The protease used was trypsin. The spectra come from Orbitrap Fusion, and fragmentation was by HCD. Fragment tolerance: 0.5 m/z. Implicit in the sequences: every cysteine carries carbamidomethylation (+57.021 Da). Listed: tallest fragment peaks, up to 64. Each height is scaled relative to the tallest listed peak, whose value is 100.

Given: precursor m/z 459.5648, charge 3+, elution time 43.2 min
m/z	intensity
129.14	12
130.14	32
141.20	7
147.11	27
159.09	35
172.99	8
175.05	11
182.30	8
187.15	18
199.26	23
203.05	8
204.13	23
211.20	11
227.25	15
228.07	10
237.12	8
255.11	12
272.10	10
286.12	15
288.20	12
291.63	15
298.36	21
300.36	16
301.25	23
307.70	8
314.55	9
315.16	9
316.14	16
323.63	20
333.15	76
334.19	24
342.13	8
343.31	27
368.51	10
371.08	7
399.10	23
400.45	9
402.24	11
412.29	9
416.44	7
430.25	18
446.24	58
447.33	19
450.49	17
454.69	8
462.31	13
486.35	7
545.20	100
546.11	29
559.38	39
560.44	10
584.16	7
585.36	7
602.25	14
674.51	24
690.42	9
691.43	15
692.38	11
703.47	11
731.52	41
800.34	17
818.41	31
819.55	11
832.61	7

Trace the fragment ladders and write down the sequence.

Precursor at m/z 459.5648 and 3+, hence neutral mass 1375.673 Da.

Take water plus a proton (19.018) as the start and read the y series from the C-terminus:
y1 147.11: +128.09 = K/Q
y2 333.15: +186.04 = W
y3 446.24: +113.09 = L/I
y4 559.38: +113.14 = L/I
y5 674.51: +115.13 = D
y6 731.52: +57.01 = G
y7 832.61: +101.09 = T
The whole peptide (MH+) lies 544.07 above the last y ion, matching a stretch that the mass alone does not identify

Start at 1.007 (a proton) and follow the b series from the N-terminus:
b ion 430.25: +429.24 = a stretch that the mass alone does not identify
b ion 545.20: +114.95 = D
b ion 703.47: +158.27 = a gap that fits A + S, or G + T (order open)
b ion 818.41: +114.94 = D

Partial sequence: {429.24}DTGDLLW(K/Q). L stands for leucine or isoleucine, which have the same mass.

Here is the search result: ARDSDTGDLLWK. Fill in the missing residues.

429.24: ARDS, 429.197 by calculation
The peptide's calculated mass is 1375.673 Da.

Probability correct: 99%
Fragment annotation: y1 (147.11), y2 (333.15), y3 (446.24), y4 (559.38), y5 (674.51), y6 (731.52), y7 (832.61), b4 (430.25), b5 (545.20), b6++ (323.63), b7 (703.47), b8 (818.41), y1-H2O (129.14), y1-NH3 (130.14), b2-NH3 (211.20), b4-H2O (412.29), b3 or b7-H2O++ (343.31), immonium W (159.09), y3 M+1 (447.33), b5 M+1 (546.11), y4 M+1 (560.44), b8 M+1 (819.55)